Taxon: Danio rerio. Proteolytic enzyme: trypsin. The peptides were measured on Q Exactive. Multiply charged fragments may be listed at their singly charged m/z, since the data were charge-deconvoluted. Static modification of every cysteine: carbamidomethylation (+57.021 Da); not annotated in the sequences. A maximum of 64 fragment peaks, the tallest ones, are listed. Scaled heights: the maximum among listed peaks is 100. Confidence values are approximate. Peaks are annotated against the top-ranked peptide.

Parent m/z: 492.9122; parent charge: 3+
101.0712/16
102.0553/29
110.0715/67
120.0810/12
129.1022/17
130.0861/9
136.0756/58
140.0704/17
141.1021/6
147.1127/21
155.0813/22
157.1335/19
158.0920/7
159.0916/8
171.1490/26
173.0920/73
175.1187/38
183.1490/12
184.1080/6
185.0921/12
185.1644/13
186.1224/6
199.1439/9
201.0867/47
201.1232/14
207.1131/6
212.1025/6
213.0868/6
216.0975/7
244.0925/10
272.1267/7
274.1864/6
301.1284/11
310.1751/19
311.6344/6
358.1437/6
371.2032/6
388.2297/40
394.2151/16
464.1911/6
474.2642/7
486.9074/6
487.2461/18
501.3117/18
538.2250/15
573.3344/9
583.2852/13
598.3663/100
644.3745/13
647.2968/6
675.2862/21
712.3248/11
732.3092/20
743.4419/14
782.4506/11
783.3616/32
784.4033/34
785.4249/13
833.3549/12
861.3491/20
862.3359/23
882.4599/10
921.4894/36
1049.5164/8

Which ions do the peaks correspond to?
ion	m/z
y1 +R	175.1187
y2 +V	274.1864
y3 +N	388.2297
y4 +I	501.3117
y5 +P	598.3663
y8 +HGE	921.4894
y1-NH3	158.0920
y3-NH3	371.2032
b2-H2O	212.1025
b2-NH3	213.0868
b4-H2O	538.2250
b5-H2O	675.2862
b6-H2O	732.3092
b7-H2O	861.3491
b7-NH3	862.3359
a1	101.0712
precursor-H2O^3	486.9074
int. YH	301.1284
int. YYH	464.1911
immonium E	102.0553
immonium H	110.0715
immonium Y	136.0756

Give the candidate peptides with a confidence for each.
QTYYHGEPINVR
Reliability: 99%

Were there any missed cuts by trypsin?
Missed sites: 0.

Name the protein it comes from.
S-arrestin (saga, Q6NUV2), residues 207 to 218.